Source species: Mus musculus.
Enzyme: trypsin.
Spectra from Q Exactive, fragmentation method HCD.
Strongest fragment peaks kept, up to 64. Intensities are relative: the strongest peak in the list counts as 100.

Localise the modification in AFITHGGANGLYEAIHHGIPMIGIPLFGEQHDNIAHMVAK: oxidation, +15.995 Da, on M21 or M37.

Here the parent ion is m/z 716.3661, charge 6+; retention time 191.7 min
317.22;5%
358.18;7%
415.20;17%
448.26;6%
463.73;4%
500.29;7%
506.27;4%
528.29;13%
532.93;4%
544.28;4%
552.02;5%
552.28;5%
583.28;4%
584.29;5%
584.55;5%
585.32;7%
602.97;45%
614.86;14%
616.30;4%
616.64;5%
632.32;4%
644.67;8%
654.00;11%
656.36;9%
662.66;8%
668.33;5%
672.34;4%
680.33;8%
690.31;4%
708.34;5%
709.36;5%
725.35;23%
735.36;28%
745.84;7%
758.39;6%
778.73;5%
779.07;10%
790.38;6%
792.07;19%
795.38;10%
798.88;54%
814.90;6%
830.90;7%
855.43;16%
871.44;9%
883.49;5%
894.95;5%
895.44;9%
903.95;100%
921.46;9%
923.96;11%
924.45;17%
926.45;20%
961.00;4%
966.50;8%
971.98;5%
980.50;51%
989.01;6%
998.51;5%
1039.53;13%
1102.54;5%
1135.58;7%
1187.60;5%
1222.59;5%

Evidence: y16 3+ at 602.97, y14 2+ at 798.88 and y16 2+ at 903.95. Fits M21. Does not fit M37. The modification is placed on M21, which gives AFITHGGANGLYEAIHHGIPM(+15.99)IGIPLFGEQHDNIAHMVAK.

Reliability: near certain
Ion assignments: y3 317.22; internal-GIPM(+15.99) 415.20; y4 448.26; b10 2+ 463.73; internal-PM(+15.99)IGI 528.29; y14 3+ 532.93; internal-PLFGE 544.28; y5 585.32; y16 3+ 602.97; b18 3+ 616.30; b18 3+ isotope 616.64; y11 2+ 632.32; b19 3+ 654.00; y6 656.36; internal-PLFGEQ 672.34; y13 2+ 725.35; b21 3+ 735.36; y21 3+ 778.73; y21 3+ isotope 779.07; y14-NH3 2+ 790.38; b23 3+ 792.07; y14 2+ 798.88; y15 2+ 855.43; y8 883.49; y16-H2O 2+ 894.95; b17 2+ 895.44; y16 2+ 903.95; b18 2+ 923.96; b18 2+ isotope 924.45; b10 926.45; b19-NH3 2+ 971.98; b19 2+ 980.50; y18 2+ 989.01; y9 998.51; b11 1039.53; b21 2+ 1102.54; y10 1135.58; b23 2+ 1187.60